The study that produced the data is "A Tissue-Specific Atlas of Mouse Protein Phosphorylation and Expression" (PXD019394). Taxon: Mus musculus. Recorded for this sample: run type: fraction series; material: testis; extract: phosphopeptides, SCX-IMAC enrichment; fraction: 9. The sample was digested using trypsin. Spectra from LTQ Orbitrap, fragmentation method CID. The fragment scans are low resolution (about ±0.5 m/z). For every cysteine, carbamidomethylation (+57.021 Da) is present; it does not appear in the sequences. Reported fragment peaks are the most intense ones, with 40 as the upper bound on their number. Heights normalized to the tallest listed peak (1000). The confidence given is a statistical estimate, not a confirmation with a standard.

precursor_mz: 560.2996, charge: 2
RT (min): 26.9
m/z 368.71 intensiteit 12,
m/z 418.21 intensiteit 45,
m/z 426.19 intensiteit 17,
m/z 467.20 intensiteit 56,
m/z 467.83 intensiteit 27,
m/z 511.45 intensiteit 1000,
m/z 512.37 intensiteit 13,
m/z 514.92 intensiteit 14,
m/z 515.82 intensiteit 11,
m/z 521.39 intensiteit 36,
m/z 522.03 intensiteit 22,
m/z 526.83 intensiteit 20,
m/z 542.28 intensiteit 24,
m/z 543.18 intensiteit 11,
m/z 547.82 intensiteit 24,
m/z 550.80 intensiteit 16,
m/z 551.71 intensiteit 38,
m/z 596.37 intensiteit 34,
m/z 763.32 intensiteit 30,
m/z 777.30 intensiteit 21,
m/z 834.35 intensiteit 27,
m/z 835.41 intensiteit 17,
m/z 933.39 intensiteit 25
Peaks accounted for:
b(5)-H3PO4: 426.19
y(8) 2+: 467.20
prec-H3PO4 2+: 511.45
y(5): 596.37
y(6): 763.32
b(7): 777.30
y(7): 834.35
y(8): 933.39
Assignment: SVVAS(+79.97)PRPVK (prob. 99%)
Modifications: phosphorylation on S5
Chemical formula: C46H83N14O16P
Monoisotopic mass: 1118.5849 Da
Precursor mass error: -0.2 ppm
Bond coverage: 5 of 9
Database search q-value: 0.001
Protein: Testicular spindle-associated protein SHCBP1L (Shcbp1l, Q3TTP0)
Location: 46-55
Species: Mus musculus
Observed mass: 1118.585 Da